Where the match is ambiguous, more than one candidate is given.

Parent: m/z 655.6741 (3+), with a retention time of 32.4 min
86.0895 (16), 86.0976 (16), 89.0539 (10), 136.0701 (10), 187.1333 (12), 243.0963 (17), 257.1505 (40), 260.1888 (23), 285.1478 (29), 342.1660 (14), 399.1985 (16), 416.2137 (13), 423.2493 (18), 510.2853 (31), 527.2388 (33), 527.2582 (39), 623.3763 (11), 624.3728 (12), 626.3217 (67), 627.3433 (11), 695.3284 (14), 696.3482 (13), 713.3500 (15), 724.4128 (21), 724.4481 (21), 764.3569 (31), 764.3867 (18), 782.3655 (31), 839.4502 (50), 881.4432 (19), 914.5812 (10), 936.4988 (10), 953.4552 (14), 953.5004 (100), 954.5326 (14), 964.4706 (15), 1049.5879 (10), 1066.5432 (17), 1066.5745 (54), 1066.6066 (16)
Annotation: 86.10 imm(L/I), 399.20 b3, 510.29 y4, 527.26 b4, 623.38 y5, 626.32 b5, 713.35 b6, 724.41 y6, 782.37 b7-H2O, 839.45 y7, 881.44 b8-H2O, 953.50 y8, 1066.57 y9
Suggested sequence: [+57.0215]-NLNQVSSVINDTISYLK (favoured, 75%)
Precursor neutral mass: 1964.000 Da

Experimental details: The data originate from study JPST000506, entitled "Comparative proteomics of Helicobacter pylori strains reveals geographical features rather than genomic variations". Conditions of this sample: organism: Helicobacter pylori. Cleavage enzyme: trypsin.